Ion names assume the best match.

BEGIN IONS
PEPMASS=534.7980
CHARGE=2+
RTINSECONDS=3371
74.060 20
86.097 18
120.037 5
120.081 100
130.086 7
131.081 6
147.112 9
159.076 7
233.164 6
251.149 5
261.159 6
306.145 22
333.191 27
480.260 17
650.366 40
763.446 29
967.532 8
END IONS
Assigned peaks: [(147.112, "y1 +K"), (333.191, "y2 +W"), (480.260, "y3 +F"), (650.366, "y5 +GI"), (763.446, "y6 +L"), (967.532, "y8 +GF"), (159.076, "b2 +TG"), (306.145, "b3 +F"), (130.086, "y1-NH3"), (74.060, "a1"), (131.081, "a2"), (233.164, "internal-FL-CO"), (261.159, "internal-FL"), (86.097, "L/I immonium"), (120.081, "F immonium")]
Best hit: TGFLGIFWK
Estimated confidence: near certain, 99%
Mods: none; Elemental formula: C55H77N11O11; Calculated monoisotopic mass: 1067.5804 Da; Bonds covered: 7 of 8; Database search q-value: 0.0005; Measured neutral mass: 1067.581 Da; Order not shown by the fragments: G5-I6

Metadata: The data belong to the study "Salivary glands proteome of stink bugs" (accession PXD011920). The sample: material: salivary glands (mature females); extract: soluble protein, trypsin digest. Enzyme used for proteolysis: trypsin. These spectra were measured on Q Exactive Plus.